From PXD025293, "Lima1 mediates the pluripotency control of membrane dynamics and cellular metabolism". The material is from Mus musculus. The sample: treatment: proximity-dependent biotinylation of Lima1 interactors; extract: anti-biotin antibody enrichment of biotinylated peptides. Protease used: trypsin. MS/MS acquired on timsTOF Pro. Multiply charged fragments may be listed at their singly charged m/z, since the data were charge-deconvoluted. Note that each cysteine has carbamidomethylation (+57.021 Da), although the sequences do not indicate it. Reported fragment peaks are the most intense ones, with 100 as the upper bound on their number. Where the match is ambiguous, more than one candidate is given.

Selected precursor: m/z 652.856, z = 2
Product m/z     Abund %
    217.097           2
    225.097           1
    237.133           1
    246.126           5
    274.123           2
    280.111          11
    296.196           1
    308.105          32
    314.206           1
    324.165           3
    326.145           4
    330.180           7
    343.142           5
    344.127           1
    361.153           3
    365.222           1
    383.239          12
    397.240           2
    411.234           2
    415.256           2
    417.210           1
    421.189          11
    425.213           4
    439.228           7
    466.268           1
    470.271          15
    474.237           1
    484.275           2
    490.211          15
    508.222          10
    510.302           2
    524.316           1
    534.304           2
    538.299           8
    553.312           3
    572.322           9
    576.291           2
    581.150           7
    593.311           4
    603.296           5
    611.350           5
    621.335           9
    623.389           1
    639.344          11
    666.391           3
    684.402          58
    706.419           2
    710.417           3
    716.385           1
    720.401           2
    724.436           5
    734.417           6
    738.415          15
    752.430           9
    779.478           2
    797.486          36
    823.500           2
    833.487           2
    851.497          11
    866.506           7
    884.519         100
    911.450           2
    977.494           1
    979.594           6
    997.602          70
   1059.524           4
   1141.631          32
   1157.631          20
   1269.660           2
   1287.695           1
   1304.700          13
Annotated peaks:
383.239,y3 +HVK
470.271,y4 +S
684.402,y6 +LT
797.486,y7 +I
884.519,y8 +S
997.602,y9 +L
1157.631,y10 +C
308.105,b2 +FC
421.189,b3 +L
508.222,b4 +S
1059.524,b9
553.312,y5-H2O
666.391,y6-H2O
779.478,y7-H2O
866.506,y8-H2O
979.594,y9-H2O
490.211,b4-H2O
603.296,b5-H2O
716.385,b6-H2O
280.111,a2
1304.700,precursor
225.097,internal SH
237.133,internal HV
246.126,internal CL-CO
274.123,internal CL
296.196,internal LSI-H2O
314.206,internal LSI
324.165,internal SHV
326.145,internal TSH
343.142,internal CLS-H2O
361.153,internal CLS
415.256,internal SILT
425.213,internal TSHV
439.228,internal LTSH
474.237,internal CLSI
What it could be:
1. FCLSILTSHVK, probability 99%
Chemical formula: C59H97N15O16S
Intensity explained: 73%
Bonds covered: 8 of 10
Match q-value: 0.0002
Measured neutral mass: 1303.697 Da
Residues whose order the peaks leave open: L6-T7, V10-K11